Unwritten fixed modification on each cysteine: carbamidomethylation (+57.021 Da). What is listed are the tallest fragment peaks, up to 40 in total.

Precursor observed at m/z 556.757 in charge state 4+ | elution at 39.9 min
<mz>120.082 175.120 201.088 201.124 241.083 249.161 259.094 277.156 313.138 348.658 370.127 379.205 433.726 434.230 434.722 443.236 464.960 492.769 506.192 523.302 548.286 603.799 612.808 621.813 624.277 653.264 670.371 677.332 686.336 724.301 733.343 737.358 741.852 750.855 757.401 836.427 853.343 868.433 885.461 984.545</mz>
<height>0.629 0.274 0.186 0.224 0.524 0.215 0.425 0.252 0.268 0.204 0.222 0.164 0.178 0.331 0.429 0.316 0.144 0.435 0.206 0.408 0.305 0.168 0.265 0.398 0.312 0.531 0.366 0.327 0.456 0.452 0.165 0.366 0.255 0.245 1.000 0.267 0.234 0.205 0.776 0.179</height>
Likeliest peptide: M[Oxidation]KDDFAEEEEVQSFGYKR (almost certain)
Mods: oxidation on M1
Chemical formula: C96H142N24O35S
Intensity explained: 76%
From protein: Collectin-12 (COLEC12, Q5KU26)
Residues: 1-18
Species: Homo sapiens
Neutral mass: 2222.999 Da
Order taken from the database: M1-D4, G15-K17
Peak identities:
175.120: y1
523.302: y4
670.371: y5
757.401: y6
379.205: y6^2
885.461: y7
443.236: y7^2
492.769: y8^2
621.813: y10^2
686.336: y11^2
750.855: y12^2
506.192: b4
653.264: b5
724.301: b6
853.343: b7
868.433: y7-NH3
434.230: y7-H2O^2
434.722: y7-NH3^2
548.286: y9-H2O^2
612.808: y10-H2O^2
677.332: y11-H2O^2
741.852: y12-H2O^2
201.088: AE internal
241.083: EE-H2O internal
259.094: EE internal
120.082: F immonium

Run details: The sample was sourced from Homo sapiens. The peptides come from proteins digested with trypsin. Fragmentation was done with HCD.